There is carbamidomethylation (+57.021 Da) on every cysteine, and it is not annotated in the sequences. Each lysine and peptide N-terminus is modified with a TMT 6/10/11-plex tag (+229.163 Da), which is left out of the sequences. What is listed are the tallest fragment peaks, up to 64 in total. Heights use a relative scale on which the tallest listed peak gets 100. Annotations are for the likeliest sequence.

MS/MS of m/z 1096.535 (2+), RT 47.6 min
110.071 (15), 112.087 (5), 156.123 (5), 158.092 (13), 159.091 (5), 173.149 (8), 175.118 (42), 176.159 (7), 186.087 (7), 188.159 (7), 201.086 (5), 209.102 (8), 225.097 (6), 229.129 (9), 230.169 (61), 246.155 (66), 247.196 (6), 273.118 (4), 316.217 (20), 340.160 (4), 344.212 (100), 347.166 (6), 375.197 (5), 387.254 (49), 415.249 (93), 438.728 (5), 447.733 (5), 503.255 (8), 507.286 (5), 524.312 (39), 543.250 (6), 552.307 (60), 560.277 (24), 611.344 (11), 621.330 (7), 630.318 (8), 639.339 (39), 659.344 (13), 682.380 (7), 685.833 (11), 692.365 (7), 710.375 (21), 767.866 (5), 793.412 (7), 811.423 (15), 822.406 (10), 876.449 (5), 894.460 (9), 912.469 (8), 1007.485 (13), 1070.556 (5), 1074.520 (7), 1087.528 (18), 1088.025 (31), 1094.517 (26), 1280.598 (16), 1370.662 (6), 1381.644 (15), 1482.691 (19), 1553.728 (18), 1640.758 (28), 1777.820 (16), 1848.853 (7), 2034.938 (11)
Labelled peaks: 175.118 is y1; 246.155 is y2; 375.197 is y3; 503.255 is y5; 560.277 is y6; 659.344 is y7; 822.406 is y8; 1007.485 is y10; 1094.517 is y11; 1280.598 is y12; 1381.644 is y13; 1482.691 is y14; 1553.728 is y15; 1640.758 is y16; 1777.820 is y17; 1848.853 is y18; 344.212 is b1; 415.249 is b2; 552.307 is b3; 639.339 is b4; 710.375 is b5; 811.423 is b6; 912.469 is b7; 1370.662 is b11; 685.833 is b11^2+; 158.092 is y1-NH3; 229.129 is y2-NH3; 543.250 is y6-NH3; 621.330 is b4-H2O; 692.365 is b5-H2O; 793.412 is b6-H2O; 894.460 is b7-H2O; 316.217 is a1; 387.254 is a2; 524.312 is a3; 611.344 is a4; 682.380 is a5; 1087.528 is prec-H2O^2+; 1088.025 is prec-NH3^2+; 186.087 is internal-GQ; 201.086 is internal-AE; 209.102 is internal-AH; 225.097 is internal-HS; 273.118 is internal-SGQ; 110.071 is H immonium; 112.087 is R-NH3 immonium; 159.091 is W immonium; 230.169 is whole tag
Interpretation: NAHSATTWSGQYVGGAEAR [99%]
Elemental formula: C91[13C]4H143N28[15N]O31
Calculated mass: 2191.0609 Da
Matched intensity: 91%
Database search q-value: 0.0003
Protein match: Streptavidin (P22629)
Taxon: Streptomyces avidinii
Residues the ladder does not order: G10-Q11, G15-A16

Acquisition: organism=Mus musculus. Recorded for this sample: material: CD4+ T cell blasts; extract: streptavidin affinity purification; mixed: p110δ-AviTag vs control pull-down, unstimulated vs TCR-stimulated. The protease used was trypsin. Spectra from Q Exactive Plus, fragmentation method HCD.